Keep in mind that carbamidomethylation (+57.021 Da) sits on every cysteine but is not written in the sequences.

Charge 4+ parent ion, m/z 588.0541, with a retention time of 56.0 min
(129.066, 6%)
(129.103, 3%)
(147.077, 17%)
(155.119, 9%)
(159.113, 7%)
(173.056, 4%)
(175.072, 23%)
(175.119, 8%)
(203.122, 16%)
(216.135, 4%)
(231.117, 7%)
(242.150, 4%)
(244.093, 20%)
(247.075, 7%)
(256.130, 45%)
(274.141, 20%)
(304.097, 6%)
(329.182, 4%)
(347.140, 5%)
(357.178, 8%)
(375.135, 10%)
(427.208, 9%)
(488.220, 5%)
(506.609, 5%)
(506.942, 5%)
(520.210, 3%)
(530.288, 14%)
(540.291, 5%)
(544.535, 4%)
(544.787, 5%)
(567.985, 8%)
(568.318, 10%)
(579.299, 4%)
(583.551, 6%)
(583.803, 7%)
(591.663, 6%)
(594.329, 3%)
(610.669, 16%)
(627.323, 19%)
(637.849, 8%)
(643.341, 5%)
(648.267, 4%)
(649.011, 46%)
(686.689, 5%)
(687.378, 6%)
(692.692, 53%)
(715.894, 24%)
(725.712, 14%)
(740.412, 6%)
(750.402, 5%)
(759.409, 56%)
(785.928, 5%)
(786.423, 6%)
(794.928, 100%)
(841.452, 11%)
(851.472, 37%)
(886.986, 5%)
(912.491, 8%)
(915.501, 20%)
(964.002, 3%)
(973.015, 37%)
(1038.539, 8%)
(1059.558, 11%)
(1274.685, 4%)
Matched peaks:
| m/z | ion |
|---|---|
| 175.12 | y1 +R |
| 427.21 | y3 +HD |
| 540.29 | y4 +L |
| 627.32 | y5 +S |
| 740.41 | y6 +L |
| 841.45 | y7 +T |
| 912.49 | y8 +A |
| 1059.56 | y9 +F |
| 530.29 | y9++ |
| 594.33 | y10++ +K |
| 1274.69 | y11 +S |
| 637.85 | y11++ |
| 687.38 | y12++ +V |
| 715.89 | y13++ +G |
| 759.41 | y14++ +S |
| 506.61 | y14+++ |
| 794.93 | y15++ +A |
| 851.47 | y16++ +I |
| 567.99 | y16+++ |
| 886.99 | y17++ +A |
| 591.66 | y17+++ |
| 915.50 | y18++ +G |
| 610.67 | y18+++ |
| 973.02 | y19++ +D |
| 649.01 | y19+++ |
| 1038.54 | y20++ +M |
| 692.69 | y20+++ |
| 725.71 | y21+++ +V |
| 544.54 | y21++++ |
| 175.07 | b2 +SS |
| 274.14 | b3 +V |
| 520.21 | b5 +MD |
| 648.27 | b7 +GA |
| 750.40 | y14-H2O++ |
| 785.93 | y15-H2O++ |
| 786.42 | y15-NH3++ |
| 964.00 | y19-H2O++ |
| 256.13 | b3-H2O |
| 147.08 | a2 |
| 583.55 | precursor-H2O++++ |
| 583.80 | precursor-NH3++++ |
| 129.07 | GA internal |
| 173.06 | DG internal |
| 203.12 | VM-CO internal |
| 216.14 | SK internal |
| 231.12 | VM internal |
| 242.15 | GAI internal |
| 244.09 | DGA internal |
| 247.08 | MD internal |
| 304.10 | MDG internal |
| 329.18 | IASG internal |
| 357.18 | DGAI internal |
| 375.14 | MDGA internal |
| 506.94 | y14+++ isotope |
| 544.79 | y21++++ isotope |
| 568.32 | y16+++ isotope |
Match: SSVMDGAIASGVSKFATLSLHDR, probability 0.99
Precursor error: +3.3 ppm
Measured neutral mass: 2348.187 Da
Order not fixed by the main ion series: H21-D22

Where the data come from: The sample material stems from Homo sapiens. The digestion used trypsin. Acquired with HCD fragmentation.